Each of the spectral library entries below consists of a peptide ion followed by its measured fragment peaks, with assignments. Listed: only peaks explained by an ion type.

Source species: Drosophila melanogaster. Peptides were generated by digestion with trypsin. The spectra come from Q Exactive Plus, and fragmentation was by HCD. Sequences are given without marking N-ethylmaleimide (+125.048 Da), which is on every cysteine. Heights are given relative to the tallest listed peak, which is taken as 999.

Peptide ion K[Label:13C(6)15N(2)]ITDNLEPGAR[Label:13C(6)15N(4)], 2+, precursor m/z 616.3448
1095.567   312 (y10)
982.484   999 (y9)
881.435   161 (y8)
822.445   133 (b7)
805.420   41 (b7-NH3)
766.409   345 (y7)
652.367   105 (y6)
607.335   294 (parent-H2O++)
563.293   40 (b5-NH3)
539.282   199 (y5)
466.275   194 (b4)
410.239   614 (y4)
250.201   160 (b2)
232.190   60 (b2-H2O)
222.206   50 (a2)
185.128   187 (y1)
102.056   72 (Imm-E)
87.056   57 (Imm-N)
86.097   365 (Imm-L/I)
Conf.: almost certain